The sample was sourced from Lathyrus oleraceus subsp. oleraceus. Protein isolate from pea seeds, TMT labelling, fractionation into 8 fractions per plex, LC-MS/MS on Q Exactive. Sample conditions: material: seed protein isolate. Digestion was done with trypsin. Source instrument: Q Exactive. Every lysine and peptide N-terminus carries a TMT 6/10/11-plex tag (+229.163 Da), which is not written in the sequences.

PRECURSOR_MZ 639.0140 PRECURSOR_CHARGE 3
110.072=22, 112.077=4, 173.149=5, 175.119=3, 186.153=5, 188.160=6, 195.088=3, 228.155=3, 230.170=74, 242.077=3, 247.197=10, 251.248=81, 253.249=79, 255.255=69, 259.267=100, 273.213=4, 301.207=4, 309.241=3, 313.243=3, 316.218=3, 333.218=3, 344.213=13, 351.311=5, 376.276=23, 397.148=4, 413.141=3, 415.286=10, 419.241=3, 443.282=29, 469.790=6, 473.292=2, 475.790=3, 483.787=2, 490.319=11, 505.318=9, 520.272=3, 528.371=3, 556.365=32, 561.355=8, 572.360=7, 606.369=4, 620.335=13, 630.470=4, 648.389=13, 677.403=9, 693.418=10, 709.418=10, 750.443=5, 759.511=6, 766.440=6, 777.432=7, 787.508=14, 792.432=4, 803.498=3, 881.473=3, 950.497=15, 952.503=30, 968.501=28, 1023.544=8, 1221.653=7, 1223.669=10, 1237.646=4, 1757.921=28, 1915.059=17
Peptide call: NVIH(+15.99)GSDAVESANK
Confidence: more likely than not, 70%
Neutral mass: 1914.020 Da
What each peak is: intact tag at 230.170 | b3 at 556.365 | b2 at 443.282 | b7 at 968.501 | y1 at 376.276 | imm H at 110.072 | b7-18 at 950.497 | b1 at 344.213 | y4 at 648.389 | y2 at 490.319 | a2 at 415.286 | b4 at 709.418 | y3 at 561.355 | y5 at 777.432 | b5 at 766.440 | a3 at 528.371 | b8(2+) at 520.272 | H(+15.99)GSD internal at 413.141 | a1 at 316.218 | y2-17 at 473.292